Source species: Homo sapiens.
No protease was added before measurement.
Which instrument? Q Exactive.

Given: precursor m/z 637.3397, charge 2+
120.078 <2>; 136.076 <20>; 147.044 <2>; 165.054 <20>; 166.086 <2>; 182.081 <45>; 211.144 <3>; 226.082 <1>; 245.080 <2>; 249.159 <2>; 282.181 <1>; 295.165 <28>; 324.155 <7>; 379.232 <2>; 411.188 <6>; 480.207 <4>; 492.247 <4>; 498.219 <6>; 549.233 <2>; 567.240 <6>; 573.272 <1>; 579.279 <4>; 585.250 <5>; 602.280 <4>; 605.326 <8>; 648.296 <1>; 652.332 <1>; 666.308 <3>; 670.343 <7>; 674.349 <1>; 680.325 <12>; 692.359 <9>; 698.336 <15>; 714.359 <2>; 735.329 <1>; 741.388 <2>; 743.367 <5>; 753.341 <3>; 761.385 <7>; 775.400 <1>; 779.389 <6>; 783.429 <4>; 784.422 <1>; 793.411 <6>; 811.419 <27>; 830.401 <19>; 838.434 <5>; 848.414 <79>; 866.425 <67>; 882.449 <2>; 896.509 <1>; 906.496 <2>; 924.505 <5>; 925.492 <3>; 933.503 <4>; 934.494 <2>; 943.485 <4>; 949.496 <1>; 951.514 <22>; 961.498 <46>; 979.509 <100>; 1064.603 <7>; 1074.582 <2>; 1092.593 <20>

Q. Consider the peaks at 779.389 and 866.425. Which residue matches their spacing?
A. Here the gap is 87.036, a match for serine (S) with its residue mass of 87.032.

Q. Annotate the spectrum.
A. {"182.081": "y1 +Y", "295.165": "y2 +L", "211.144": "b2 +LP", "282.181": "b3 +A", "379.232": "b4 +P", "605.326": "b6 +PE", "692.359": "b7 +S", "779.389": "b8 +S", "866.425": "b9 +S", "979.509": "b10 +I", "1092.593": "b11 +L", "674.349": "b7-H2O", "761.385": "b8-H2O", "848.414": "b9-H2O", "961.498": "b10-H2O", "1074.582": "b11-H2O", "838.434": "a9", "951.514": "a10", "1064.603": "a11", "324.155": "int. PPE", "411.188": "int. PPES", "492.247": "int. PAPPE", "498.219": "int. PPESS", "579.279": "int. PAPPES", "585.250": "int. PPESSS", "136.076": "imm. Y"}

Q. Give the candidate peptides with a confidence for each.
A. LPAPPESSSILY (95%)